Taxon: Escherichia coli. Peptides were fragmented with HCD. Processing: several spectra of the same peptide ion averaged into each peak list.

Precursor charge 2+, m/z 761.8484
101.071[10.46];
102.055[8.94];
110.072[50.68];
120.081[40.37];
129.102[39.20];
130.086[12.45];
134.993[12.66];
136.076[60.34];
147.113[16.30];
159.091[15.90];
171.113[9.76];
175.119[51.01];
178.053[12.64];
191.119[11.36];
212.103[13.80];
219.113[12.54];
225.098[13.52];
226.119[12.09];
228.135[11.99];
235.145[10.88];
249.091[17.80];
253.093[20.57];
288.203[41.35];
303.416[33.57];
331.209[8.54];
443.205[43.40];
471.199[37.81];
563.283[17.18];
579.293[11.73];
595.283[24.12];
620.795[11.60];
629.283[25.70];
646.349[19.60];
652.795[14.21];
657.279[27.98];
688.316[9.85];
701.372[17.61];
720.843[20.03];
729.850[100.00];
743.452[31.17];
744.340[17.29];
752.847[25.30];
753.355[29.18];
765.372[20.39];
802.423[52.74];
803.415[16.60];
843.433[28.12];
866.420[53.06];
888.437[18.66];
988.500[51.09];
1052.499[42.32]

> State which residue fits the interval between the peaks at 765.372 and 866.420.
The match is threonine (T): gap 101.048, residue mass 101.048.

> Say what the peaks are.
imm. H: 110.072
imm. F: 120.081
imm. W: 159.091
y1: 175.119
a2: 191.119
b2: 219.113
y3: 331.209
a4: 443.205
b4: 471.199
y9-CH4SO 2+: 563.283
y5: 579.293
y9 2+: 595.283
y10-CH4SO 2+: 620.795
a5: 629.283
y10 2+: 652.795
b5: 657.279
y11 2+: 688.316
y6-CH4SO: 701.372
precursor-CH4SO 2+: 729.850
precursor-H2O 2+: 752.847
precursor-H2O 2+ iso1: 753.355
y6: 765.372
y7-CH4SO: 802.423
y7-CH4SO iso1: 803.415
y7: 866.420
y8-CH4SO: 988.500
y8: 1052.499

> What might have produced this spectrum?
FADHWTWTM(+15.99)GVR - almost certain

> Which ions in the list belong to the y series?
y1, y3, y5, y6, y7, y8, y9, y10 and y11.

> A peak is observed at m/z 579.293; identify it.
Identity of m/z 579.293: y5 - the last 5 residues (TMGVR), charge 1+.

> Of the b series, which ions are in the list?
b2, b4 and b5.